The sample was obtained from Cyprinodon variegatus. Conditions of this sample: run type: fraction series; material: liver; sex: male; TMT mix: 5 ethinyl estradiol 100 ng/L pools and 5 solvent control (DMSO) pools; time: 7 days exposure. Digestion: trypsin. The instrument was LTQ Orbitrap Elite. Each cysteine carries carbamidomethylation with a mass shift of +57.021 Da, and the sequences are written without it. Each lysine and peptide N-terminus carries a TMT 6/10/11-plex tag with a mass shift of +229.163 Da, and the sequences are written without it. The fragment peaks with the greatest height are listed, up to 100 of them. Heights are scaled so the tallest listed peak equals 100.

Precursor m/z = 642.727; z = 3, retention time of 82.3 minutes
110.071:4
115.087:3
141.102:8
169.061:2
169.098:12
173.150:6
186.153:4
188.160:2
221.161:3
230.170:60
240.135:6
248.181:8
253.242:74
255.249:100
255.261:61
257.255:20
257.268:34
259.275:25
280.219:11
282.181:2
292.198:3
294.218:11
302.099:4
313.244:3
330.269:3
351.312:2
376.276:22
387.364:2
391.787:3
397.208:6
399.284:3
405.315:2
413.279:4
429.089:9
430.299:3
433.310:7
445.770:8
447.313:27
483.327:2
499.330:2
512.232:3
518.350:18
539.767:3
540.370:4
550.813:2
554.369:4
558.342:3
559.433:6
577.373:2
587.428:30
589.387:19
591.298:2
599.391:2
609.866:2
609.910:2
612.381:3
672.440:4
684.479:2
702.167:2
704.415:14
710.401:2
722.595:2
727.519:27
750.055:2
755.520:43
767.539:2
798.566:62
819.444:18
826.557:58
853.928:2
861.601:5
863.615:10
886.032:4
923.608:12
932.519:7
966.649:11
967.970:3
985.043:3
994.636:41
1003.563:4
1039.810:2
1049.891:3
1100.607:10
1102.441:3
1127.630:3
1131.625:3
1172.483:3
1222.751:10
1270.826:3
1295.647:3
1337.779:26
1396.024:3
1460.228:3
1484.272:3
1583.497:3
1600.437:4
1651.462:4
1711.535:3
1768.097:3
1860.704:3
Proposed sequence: KPAAPALDDAAAK (0.99)
PTMs: only the fixed ones
Monoisotopic mass: 1925.1554 Da
Intensity explained: 45%
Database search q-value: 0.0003
Source protein: Si:ch211-107o10.3 (A0A3Q2D4U4)
Stretches of unproven order: none
Matched peaks:
m/z 230.170: tag ion
m/z 240.135: int(PAA)
m/z 282.181: int(PAL)
m/z 294.218: b(1)++
m/z 302.099: int(DDA)
m/z 376.276: y(1)+
m/z 397.208: int(PALD)
m/z 447.313: y(2)+
m/z 512.232: int(PALDD)
m/z 518.350: y(3)+
m/z 550.813: y(9)++
m/z 554.369: b(7)++
m/z 559.433: a(1)+
m/z 587.428: b(1)+
m/z 589.387: y(4)+
m/z 684.479: b(2)+
m/z 704.415: y(5)+
m/z 727.519: a(3)+
m/z 755.520: b(3)+
m/z 819.444: y(6)+
m/z 826.557: b(4)+
m/z 923.608: b(5)+
m/z 932.519: y(7)+
m/z 966.649: a(6)+
m/z 994.636: b(6)+
m/z 1003.563: y(8)+
m/z 1100.607: y(9)+
m/z 1222.751: b(8)+
m/z 1337.779: b(9)+